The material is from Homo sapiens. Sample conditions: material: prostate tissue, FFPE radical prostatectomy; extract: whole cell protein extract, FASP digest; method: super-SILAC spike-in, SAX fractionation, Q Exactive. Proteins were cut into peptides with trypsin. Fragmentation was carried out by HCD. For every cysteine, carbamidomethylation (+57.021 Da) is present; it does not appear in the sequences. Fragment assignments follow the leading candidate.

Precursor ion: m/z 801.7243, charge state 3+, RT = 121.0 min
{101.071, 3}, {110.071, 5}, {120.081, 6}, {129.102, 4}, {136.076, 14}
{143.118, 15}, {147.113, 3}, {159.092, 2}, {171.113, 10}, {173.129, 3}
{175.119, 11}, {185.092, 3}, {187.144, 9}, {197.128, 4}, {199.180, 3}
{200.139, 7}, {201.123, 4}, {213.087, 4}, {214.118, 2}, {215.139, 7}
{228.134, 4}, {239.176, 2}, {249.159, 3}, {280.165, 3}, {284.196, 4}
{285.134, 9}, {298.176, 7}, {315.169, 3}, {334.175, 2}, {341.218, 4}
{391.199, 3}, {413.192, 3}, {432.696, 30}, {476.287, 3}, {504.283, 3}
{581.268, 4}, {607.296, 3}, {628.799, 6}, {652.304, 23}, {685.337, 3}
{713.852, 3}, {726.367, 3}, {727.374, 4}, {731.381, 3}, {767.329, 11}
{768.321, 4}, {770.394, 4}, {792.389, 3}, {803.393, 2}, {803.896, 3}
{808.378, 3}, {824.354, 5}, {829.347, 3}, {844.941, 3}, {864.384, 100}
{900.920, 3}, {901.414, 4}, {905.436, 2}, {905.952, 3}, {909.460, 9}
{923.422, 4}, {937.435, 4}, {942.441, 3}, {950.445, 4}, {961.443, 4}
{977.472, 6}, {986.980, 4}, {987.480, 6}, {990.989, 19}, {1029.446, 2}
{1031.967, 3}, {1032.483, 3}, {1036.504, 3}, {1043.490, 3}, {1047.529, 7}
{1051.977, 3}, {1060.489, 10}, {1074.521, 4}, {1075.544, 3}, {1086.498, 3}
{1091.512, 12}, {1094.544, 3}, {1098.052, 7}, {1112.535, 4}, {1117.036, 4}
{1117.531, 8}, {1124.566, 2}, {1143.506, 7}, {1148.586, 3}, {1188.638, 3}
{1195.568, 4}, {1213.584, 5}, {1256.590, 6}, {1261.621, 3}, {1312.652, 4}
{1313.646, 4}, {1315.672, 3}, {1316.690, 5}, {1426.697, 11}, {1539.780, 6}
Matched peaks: y1 175.119 | y4 581.268 | y5 652.304 | y6 767.329 | y7 864.384 | y7²⁺ 432.696 | y8 977.472 | y9 1091.512 | y17²⁺ 950.445 | y18²⁺ 1031.967 | y19²⁺ 1060.489 | y20²⁺ 1117.036 | b2 171.113 | b3 284.196 | b4 341.218 | b5 504.283 | b11 1112.535 | b12 1213.584 | b12²⁺ 607.296 | b13 1312.652 | b14 1426.697 | b14²⁺ 713.852 | b15 1539.780 | b15²⁺ 770.394 | y19-NH3²⁺ 1051.977 | b12-H2O 1195.568 | a2 143.118 | a5 476.287 | int TV-CO 173.129 | int PD-CO 185.092 | int NI-CO 200.139 | int TV 201.123 | int PD 213.087 | int VN 214.118 | int NI 228.134 | int IGY 334.175 | imm(Q) 101.071 | imm(H) 110.071 | imm(Y) 136.076 | y20²⁺ iso1 1117.531 | b13 iso1 1313.646
Putative peptide: GIIGYVGEHGETVNIPDAYQDR
Estimated confidence: 0.99
Also possible: n/a
Formula: C105H159N29O36; Calculated mass: 2402.1503 Da; Share of listed intensity explained: 60%; Bonds covered: 13 of 21; From protein: Dual 3',5'-cyclic-AMP and -GMP phosphodiesterase 11A (PDE11A, Q9HCR9); Protein positions: 285-306; Organism: Homo sapiens; Residues whose order the peaks leave open: G1-I2, V6-E11, Y19-D21